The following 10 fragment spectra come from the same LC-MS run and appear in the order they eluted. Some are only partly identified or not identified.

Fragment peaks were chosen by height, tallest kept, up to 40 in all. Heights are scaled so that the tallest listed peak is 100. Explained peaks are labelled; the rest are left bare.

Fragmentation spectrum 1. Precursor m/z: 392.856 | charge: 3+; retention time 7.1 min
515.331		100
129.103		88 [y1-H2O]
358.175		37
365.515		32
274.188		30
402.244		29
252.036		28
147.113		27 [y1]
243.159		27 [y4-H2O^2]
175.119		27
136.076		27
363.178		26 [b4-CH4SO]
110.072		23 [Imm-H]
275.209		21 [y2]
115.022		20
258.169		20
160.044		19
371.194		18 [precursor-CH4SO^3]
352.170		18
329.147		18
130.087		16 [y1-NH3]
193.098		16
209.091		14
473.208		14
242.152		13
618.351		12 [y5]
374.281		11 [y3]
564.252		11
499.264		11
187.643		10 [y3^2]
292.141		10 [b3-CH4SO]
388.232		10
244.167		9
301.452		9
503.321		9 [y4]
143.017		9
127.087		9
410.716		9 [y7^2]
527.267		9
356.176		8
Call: M(ox)AHAMDEVKK as its M+1 isotope, 0.55; MAHAM(ox)DEVKK as its M+1 isotope, 0.40
Protein match: KH domain-containing, RNA-binding, signal transduction-associated protein 1 (khdrbs1a, Q6NW56) | Measured neutral mass: 1175.546 Da (M+1 peak)

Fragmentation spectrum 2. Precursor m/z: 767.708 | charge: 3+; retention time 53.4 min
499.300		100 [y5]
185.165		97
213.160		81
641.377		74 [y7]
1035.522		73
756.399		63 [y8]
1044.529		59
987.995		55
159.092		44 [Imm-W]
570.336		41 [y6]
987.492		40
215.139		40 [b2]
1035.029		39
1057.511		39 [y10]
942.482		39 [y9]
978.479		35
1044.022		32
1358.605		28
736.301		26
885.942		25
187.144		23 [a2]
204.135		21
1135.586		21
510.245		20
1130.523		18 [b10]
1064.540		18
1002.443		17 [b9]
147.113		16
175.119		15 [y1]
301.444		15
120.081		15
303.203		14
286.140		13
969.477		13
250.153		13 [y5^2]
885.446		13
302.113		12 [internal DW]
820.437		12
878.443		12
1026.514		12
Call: ITDVTHSTM(ox)QLDWDAAPGAVR as its M+1 isotope, 0.98
Bond coverage: 10 of 20 | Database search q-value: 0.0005 | Protein match: Collagen alpha-1(XII) chain (col12a1a, A0AB32TBL0) | Measured neutral mass: 2300.102 Da (M+1 peak)

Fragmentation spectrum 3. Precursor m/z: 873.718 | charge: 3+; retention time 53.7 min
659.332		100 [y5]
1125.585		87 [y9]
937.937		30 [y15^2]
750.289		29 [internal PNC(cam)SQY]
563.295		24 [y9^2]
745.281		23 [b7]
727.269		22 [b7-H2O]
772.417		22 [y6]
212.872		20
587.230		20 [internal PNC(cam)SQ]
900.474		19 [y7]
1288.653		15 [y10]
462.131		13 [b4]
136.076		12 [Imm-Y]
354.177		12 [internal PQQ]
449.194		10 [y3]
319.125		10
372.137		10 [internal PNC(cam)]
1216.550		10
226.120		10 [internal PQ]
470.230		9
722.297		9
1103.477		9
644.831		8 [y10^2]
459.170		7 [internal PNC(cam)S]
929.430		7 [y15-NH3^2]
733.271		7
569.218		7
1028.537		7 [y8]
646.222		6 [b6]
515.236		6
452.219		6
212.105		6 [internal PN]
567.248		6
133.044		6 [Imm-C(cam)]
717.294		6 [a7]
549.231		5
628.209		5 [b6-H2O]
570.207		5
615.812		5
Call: ADDC(cam)PSVPNC(cam)SQYPQQLPIC(cam)NR, 0.90
Bond coverage: 10 of 21 | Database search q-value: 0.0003 | Protein match: Si:dkey-203a12.2 (spink2.7, A0A0R4IW50) | Measured neutral mass: 2618.132 Da

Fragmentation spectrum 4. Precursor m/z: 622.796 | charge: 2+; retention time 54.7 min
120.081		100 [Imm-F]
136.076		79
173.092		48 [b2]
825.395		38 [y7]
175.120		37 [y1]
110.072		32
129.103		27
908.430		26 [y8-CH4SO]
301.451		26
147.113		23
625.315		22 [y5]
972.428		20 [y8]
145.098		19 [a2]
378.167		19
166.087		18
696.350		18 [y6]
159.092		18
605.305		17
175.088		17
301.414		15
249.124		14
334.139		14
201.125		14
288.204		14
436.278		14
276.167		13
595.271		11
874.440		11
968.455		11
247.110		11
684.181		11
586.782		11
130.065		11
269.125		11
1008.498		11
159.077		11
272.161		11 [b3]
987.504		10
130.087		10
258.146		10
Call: TAVM(ox)EAMTAFR as its M+1 isotope, 0.99
Bond coverage: 6 of 10 | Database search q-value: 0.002 | Protein match: Delta-aminolevulinic acid dehydratase (alad, Q568L9) | Measured neutral mass: 1243.577 Da (M+1 peak)

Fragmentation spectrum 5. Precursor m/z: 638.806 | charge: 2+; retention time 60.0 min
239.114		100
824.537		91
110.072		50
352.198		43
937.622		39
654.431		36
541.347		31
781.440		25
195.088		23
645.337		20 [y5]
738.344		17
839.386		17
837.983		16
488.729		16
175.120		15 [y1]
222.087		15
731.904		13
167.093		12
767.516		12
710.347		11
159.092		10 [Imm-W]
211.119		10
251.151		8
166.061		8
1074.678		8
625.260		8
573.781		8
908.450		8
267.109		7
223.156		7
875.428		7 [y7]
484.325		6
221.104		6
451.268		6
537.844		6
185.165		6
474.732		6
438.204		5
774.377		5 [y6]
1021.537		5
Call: VDWTEPFPER as its M+1 isotope, 0.85
Bond coverage: 4 of 9 | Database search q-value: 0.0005 | Protein match: Uncharacterized protein dtx3lb.2 isoform X1 (dtx3lb.2, A0AC58GR98) | Measured neutral mass: 1275.597 Da (M+1 peak)

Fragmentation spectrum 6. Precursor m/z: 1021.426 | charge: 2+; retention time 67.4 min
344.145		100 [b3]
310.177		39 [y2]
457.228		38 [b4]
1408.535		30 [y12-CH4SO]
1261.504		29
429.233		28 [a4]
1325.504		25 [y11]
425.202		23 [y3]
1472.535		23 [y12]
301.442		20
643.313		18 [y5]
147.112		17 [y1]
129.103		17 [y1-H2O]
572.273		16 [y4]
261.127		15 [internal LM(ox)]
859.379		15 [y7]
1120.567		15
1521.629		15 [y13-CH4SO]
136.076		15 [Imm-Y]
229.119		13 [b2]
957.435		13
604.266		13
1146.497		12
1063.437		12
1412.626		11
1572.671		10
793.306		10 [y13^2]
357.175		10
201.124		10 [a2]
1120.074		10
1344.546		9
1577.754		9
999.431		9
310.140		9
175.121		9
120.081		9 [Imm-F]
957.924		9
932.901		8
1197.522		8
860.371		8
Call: LDDILM(ox)DM(diox)GMTDAFDYK, 0.45; LDDILM(ox)DMGM(diox)TDAFDYK, 0.25; LDDILMDM(diox)GM(ox)TDAFDYK, 0.15
Protein match: Serine (Or cysteine) proteinase inhibitor, clade A (Alpha-1 antiproteinase, antitrypsin), member 1, like precursor (serpina1l, A0A8N7V0N1) | Measured neutral mass: 2040.837 Da

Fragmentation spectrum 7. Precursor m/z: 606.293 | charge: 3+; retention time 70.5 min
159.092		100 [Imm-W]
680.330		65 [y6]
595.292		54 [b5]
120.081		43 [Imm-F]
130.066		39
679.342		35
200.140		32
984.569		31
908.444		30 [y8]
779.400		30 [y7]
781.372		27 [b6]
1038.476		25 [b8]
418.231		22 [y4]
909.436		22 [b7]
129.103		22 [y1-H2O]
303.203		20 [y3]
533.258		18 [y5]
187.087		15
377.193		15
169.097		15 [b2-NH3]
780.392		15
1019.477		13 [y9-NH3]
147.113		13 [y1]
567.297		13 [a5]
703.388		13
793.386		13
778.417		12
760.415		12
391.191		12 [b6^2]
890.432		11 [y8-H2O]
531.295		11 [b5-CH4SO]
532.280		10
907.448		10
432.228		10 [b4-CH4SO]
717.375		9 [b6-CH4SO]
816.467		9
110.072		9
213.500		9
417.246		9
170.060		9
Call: KGYM(ox)VWQEVFDN(deam)GVK, 0.98
Bond coverage: 9 of 14 | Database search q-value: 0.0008 | Protein match: Beta-hexosaminidase (hexb, A0A8M2BJ34) | Measured neutral mass: 1815.857 Da

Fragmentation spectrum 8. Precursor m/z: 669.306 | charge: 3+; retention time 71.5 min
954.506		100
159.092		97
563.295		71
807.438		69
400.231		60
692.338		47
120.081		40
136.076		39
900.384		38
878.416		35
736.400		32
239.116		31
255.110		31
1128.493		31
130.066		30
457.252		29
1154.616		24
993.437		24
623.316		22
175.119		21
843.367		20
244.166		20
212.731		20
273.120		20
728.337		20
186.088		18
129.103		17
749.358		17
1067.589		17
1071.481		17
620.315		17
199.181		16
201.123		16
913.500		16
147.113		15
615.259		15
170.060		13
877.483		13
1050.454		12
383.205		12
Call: no peptide assigned
Measured neutral mass: 2004.896 Da

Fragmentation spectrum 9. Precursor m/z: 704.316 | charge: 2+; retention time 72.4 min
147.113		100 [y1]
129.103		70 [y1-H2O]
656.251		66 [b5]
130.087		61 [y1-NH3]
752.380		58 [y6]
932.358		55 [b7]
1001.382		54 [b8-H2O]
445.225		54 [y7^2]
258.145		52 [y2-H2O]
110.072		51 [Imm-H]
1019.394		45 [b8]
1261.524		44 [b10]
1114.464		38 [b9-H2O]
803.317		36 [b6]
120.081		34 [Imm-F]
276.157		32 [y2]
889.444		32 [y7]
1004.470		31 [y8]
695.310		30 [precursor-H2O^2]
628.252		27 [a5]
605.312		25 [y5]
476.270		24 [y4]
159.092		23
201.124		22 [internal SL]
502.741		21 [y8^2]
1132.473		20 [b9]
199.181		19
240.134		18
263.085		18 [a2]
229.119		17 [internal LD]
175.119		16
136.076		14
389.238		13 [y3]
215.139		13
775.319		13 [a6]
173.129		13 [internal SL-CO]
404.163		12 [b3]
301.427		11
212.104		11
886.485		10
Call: C(pyrocam)FLDHFESLEK, 0.70
Measured neutral mass: 1406.617 Da

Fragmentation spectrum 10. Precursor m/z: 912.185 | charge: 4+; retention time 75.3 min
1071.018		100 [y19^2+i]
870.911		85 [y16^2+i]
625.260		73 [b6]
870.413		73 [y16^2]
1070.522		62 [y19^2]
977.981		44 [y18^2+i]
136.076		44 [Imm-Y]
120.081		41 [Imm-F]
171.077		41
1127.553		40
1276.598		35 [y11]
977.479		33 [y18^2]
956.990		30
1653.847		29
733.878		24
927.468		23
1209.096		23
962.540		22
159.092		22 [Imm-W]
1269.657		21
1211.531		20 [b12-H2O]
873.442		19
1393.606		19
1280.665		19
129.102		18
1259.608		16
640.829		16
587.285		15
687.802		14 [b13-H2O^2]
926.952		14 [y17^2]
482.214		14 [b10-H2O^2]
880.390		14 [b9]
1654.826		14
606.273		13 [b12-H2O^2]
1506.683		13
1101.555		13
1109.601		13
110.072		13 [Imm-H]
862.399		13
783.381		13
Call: HDDSVAPGTTFTYIWTLPASHAPGKDDTNC(cam)LTR as its M+1 isotope, 0.60
Measured neutral mass: 3644.711 Da (M+1 peak)

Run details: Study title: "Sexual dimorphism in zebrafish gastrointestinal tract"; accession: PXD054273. The analysed material came from Danio rerio. Sample details: material: gastrointestinal tract. Peptides were produced with trypsin as the protease. Mass spectrometer: Q Exactive HF. Fragmentation method: HCD.